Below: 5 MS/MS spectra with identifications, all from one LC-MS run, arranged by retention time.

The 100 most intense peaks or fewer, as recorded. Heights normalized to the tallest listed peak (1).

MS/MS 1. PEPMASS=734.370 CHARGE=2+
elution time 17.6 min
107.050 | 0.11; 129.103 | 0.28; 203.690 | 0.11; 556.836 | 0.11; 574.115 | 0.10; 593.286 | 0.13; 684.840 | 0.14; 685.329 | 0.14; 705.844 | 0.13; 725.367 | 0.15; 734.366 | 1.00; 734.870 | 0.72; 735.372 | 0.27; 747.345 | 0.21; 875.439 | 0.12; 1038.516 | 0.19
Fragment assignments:
| m/z | ion |
|---|---|
| 734.366 | prec++ |
| 734.870 | prec++ iso1 |
| 129.103 | y1-H2O |
| 735.372 | prec++ iso2 |
| 747.345 | y6 |
| 1038.516 | y8 |
| 725.367 | prec-H2O++ |
| 684.840 | y11++ |
| 593.286 | b5 |
| 875.439 | y7 |
Ranking:
- VSDKYKVEENEK [90%]
Protein match: Phosphoglucosamine mutase (glmM, A0ABN3ZIP0)
Protein positions: 378-389
Measured neutral mass: 1466.725 Da

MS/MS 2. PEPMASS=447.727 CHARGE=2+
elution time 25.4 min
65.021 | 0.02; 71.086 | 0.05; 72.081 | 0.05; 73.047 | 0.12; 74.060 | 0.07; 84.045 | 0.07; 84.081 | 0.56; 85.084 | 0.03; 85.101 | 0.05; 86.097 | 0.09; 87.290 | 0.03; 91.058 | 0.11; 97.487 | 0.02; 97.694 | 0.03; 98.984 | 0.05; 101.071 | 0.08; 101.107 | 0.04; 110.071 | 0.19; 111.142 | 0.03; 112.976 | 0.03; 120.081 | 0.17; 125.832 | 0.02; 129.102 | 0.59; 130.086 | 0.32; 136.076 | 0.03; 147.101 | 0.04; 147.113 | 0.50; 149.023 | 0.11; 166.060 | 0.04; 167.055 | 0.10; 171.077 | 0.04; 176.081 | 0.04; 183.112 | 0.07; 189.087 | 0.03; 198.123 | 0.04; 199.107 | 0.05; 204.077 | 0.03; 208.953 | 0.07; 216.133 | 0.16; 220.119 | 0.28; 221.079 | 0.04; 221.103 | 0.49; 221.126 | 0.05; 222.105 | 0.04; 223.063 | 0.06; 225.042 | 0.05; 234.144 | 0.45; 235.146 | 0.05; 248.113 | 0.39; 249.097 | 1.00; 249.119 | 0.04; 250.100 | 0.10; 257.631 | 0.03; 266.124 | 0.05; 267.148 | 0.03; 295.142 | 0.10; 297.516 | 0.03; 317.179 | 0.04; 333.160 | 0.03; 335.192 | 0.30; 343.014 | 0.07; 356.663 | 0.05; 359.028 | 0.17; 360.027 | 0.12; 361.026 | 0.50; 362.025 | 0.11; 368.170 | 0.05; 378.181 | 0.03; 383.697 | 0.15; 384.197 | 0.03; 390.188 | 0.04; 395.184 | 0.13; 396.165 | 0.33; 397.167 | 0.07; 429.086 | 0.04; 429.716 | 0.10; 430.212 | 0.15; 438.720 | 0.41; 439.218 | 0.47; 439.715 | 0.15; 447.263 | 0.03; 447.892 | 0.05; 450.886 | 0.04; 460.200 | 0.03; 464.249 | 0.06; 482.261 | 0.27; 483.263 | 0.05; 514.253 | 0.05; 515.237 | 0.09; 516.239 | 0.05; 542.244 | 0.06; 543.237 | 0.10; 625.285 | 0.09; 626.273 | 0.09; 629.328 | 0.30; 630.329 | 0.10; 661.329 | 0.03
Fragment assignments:
| m/z | ion |
|---|---|
| 249.097 | b2-NH3 |
| 129.102 | y1-H2O |
| 84.081 | imm K-NH3 |
| 147.113 | y1 |
| 234.144 | y2 |
| 438.720 | prec-H2O++ |
| 248.113 | b2-H2O |
| 396.165 | b3-NH3 |
| 130.086 | y1-NH3 |
| 335.192 | y3 |
| 629.328 | y5 |
| 482.261 | y4 |
| 110.071 | imm H |
| 120.081 | imm F |
| 216.133 | y2-H2O |
| 383.697 | y6++ |
| 395.184 | b3-H2O |
| 543.237 | b4-NH3 |
| 630.329 | y5 iso1 |
| 250.100 | b2-NH3 iso1 |
| 295.142 | FF internal |
| 101.071 | a1 |
| 84.045 | imm Q-NH3 |
| 397.167 | b3-NH3 iso1 |
| 74.060 | imm T |
| 542.244 | b4-H2O |
| 464.249 | y4-H2O |
| 266.124 | b2 |
| 235.146 | y2 iso1 |
| 483.263 | y4 iso1 |
| 101.107 | imm K |
| 317.179 | y3-H2O |
| 171.077 | TS-H2O internal |
| 249.119 | b2-H2O iso1 |
| 267.148 | FF-CO internal |
| 189.087 | TS internal |
| 384.197 | y6++ iso1 |
| 85.084 | imm K-NH3 iso1 |
Ranking:
- QHFFTSK [99%]
Protein match: Oligopeptide ABC transporter ATP-binding protein (BATR1942_03370, A0ABN3Z9S8)
Protein positions: 13-19
Measured neutral mass: 893.439 Da

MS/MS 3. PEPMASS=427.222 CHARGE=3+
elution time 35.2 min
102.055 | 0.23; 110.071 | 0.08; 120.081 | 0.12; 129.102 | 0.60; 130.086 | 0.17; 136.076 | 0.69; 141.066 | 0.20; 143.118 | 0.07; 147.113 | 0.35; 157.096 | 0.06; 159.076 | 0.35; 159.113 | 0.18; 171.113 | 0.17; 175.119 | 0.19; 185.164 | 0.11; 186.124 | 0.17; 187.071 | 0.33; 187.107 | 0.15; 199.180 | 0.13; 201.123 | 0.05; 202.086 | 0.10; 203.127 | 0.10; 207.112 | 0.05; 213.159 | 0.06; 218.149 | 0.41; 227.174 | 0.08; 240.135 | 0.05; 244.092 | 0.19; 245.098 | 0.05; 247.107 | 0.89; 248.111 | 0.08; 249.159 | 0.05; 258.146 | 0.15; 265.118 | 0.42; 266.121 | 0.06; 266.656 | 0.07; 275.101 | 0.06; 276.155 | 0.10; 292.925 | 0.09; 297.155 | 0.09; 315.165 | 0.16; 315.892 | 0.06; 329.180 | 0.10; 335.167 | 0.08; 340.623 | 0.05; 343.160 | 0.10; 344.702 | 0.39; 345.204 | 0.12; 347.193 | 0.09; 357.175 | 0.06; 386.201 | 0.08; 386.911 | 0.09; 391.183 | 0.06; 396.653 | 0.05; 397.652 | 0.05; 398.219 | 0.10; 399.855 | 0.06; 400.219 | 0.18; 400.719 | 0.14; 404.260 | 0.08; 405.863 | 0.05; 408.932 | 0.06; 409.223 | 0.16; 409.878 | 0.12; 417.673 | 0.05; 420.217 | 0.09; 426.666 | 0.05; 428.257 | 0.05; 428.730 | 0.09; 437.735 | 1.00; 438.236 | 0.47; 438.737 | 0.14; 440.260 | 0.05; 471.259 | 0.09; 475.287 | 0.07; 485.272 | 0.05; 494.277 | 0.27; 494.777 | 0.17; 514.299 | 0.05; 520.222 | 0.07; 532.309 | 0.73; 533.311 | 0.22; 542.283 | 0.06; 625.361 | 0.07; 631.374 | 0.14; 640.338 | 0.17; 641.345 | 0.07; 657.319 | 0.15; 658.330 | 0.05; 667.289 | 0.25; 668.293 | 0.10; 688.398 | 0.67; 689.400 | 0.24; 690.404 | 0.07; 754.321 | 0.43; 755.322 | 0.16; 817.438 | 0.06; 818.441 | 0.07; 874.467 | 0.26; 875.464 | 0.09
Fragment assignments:
| m/z | ion |
|---|---|
| 437.735 | y9++ |
| 532.309 | y5 |
| 136.076 | imm Y |
| 688.398 | y7 |
| 129.102 | y1-H2O |
| 438.236 | y9++ iso1 |
| 265.118 | a2 |
| 218.149 | y2 |
| 344.702 | y7++ |
| 147.113 | y1 |
| 159.076 | GE-CO internal |
| 187.071 | GE internal |
| 494.277 | y10++ |
| 874.467 | y9 |
| 689.400 | y7 iso1 |
| 102.055 | a1 |
| 533.311 | y5 iso1 |
| 244.092 | GEG internal |
| 400.219 | y8-H2O++ |
| 130.086 | y1-NH3 |
| 494.777 | y10++ iso1 |
| 171.113 | LG internal |
| 186.124 | GK internal |
| 409.223 | y8++ |
| 315.165 | GKE internal |
| 258.146 | y5-NH3++ |
| 400.719 | y8-H2O++ iso1 |
| 438.737 | y9++ iso2 |
| 631.374 | y6 |
| 345.204 | y7++ iso1 |
| 329.180 | y3-H2O |
| 343.160 | GEGV internal |
| 875.464 | y9 iso1 |
| 297.155 | GKE-H2O internal |
| 347.193 | y3 |
| 386.201 | GKEA internal |
| 690.404 | y7 iso2 |
| 143.118 | LG-CO internal |
| 475.287 | y4 |
| 266.656 | y5++ |
| 157.096 | GV internal |
| 357.175 | LGEG internal |
| 266.121 | a2 iso1 |
| 275.101 | b2-H2O |
| 817.438 | y8 |
| 514.299 | y5-H2O |
| 245.098 | GEG internal iso1 |
| 201.123 | y2-NH3 |
| 485.272 | y10-H2O++ |
Ranking:
- EYLGEGVGKEAK [99%]
Protein match: Glutamyl-tRNA(Gln) amidotransferase subunit A (gatA, A0ABM5LTF3)
Protein positions: 266-277
Measured neutral mass: 1278.644 Da
Probably co-isolated: VSFEDEK (2+), giving b2 187.107, y2 276.155, y3 391.183, y4 520.222, y5 667.289, y6 754.321

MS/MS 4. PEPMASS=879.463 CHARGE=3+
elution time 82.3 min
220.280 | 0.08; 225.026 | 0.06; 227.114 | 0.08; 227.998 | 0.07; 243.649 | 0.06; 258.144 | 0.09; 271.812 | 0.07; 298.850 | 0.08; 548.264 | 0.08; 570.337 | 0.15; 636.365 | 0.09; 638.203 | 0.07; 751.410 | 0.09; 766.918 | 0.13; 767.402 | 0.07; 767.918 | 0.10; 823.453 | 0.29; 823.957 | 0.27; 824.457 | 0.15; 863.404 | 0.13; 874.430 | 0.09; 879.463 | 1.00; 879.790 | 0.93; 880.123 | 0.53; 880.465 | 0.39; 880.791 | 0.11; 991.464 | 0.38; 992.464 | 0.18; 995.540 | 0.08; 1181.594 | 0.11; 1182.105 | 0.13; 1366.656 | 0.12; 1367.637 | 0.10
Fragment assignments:
| m/z | ion |
|---|---|
| 991.464 | y10 |
| 823.453 | b14++ |
| 823.957 | b14++ iso1 |
| 992.464 | y10 iso1 |
| 570.337 | b5 |
| 824.457 | b14++ iso2 |
| 766.918 | b13++ |
| 863.404 | y8 |
| 1182.105 | b22++ iso1 |
| 1366.656 | y13 |
| 1181.594 | b22++ |
| 258.144 | y2-NH3 |
| 548.264 | y5 |
| 995.540 | b9 |
| 227.114 | b2-NH3 |
Ranking:
- SRPTKPQSLFKDFIGASVEASDQK [90%]
Protein match: CTP synthase (pyrG, A0ABN3ZDM4)
Protein positions: 512-535
Measured neutral mass: 2635.367 Da

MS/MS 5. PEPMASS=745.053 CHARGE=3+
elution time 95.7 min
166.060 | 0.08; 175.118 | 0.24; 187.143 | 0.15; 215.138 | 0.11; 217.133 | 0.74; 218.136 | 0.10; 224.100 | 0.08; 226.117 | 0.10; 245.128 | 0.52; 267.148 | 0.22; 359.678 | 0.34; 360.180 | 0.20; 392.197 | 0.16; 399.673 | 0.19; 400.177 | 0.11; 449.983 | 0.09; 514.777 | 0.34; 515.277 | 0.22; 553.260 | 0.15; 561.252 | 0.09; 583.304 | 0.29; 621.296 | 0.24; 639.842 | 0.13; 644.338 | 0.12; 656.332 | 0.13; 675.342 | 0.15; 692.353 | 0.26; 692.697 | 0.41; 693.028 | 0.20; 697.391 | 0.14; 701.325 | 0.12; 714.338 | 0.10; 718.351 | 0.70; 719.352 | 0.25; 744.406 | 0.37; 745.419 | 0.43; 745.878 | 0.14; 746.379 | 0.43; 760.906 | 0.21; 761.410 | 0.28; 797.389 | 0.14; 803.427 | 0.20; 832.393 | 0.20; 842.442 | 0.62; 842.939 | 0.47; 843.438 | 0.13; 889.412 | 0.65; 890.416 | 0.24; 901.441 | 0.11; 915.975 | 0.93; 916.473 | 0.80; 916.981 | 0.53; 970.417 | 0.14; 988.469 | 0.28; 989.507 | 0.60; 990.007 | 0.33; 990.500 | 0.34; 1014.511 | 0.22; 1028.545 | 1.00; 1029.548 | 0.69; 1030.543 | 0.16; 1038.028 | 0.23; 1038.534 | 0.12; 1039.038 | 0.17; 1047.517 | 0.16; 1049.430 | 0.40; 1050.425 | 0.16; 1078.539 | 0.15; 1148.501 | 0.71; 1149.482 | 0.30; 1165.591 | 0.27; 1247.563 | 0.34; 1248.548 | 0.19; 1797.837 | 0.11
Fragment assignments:
| m/z | ion |
|---|---|
| 1028.545 | y10 |
| 915.975 | y16++ |
| 916.473 | y16++ iso1 |
| 1029.548 | y10 iso1 |
| 842.442 | y15++ |
| 989.507 | y17++ |
| 916.981 | y16++ iso2 |
| 842.939 | y15++ iso1 |
| 990.500 | y17++ iso2 |
| 514.777 | y10++ |
| 990.007 | y17++ iso1 |
| 583.304 | y11++ |
| 761.410 | y14++ iso1 |
| 1165.591 | y11 |
| 692.353 | y18+++ |
| 175.118 | y1 |
| 1038.028 | y18++ |
| 515.277 | y10++ iso1 |
| 760.906 | y14++ |
| 1039.038 | y18++ iso2 |
| 392.197 | PFF internal |
| 1030.543 | y10 iso2 |
| 553.260 | FYEI internal |
| 843.438 | y15++ iso2 |
| 639.842 | y12++ |
| 1038.534 | y18++ iso1 |
Ranking:
- SAPFFYEILHPEASKGNAVR [90%]
Protein match: Hydrolase (BATR1942_17785, A0ABM5M2R7)
Protein positions: 182-201
Measured neutral mass: 2232.137 Da
Probably co-isolated: DFTTQHDFGVVVGNPPYGER (3+), giving y5 621.296, y6 718.351, y7 832.393, y8 889.412, b9 1049.430, b10 1148.501, b11 1247.563

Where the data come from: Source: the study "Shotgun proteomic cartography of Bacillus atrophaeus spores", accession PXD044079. The analysed material came from Bacillus atrophaeus ATCC 9372. Recorded for this sample: strain: ATCC 9372; material: spores; extract: SDS-PAGE single band, trypsin digest. Cleavage enzyme: trypsin. Spectra from Q Exactive HF.